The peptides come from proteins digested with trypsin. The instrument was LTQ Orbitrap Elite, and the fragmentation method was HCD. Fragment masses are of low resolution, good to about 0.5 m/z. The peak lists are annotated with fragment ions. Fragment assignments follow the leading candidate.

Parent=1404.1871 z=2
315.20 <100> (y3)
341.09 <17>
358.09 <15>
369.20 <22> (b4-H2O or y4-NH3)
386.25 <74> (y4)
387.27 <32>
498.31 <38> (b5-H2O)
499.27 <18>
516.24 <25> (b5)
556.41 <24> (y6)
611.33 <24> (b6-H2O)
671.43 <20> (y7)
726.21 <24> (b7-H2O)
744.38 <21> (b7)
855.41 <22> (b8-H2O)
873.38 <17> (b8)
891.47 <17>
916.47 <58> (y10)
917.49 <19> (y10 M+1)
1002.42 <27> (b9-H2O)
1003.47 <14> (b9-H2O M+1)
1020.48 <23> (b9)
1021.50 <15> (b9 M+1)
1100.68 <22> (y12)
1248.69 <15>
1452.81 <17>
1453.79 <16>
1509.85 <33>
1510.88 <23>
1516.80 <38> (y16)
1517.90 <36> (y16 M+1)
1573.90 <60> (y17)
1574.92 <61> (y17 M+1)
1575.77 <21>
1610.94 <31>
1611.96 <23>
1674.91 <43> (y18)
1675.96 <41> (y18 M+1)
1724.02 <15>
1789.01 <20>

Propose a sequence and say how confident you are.
ESGLELDEFLTGPTAM[Oxidation]AISSADAVAPAK (confidence 99%)

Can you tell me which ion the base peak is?
m/z 315.20: y3, the last 3 residues (PAK), charge 1+.

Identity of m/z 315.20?
Ion: y3. m/z: 315.20. Corresponds to the last 3 residues (PAK), charge 1+.

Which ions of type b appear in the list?
b5, b7, b8 and b9.

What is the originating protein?
Large ribosomal subunit protein uL10 (rplJ, B8I5N0, Ruminiclostridium cellulolyticum), residues 68 to 95.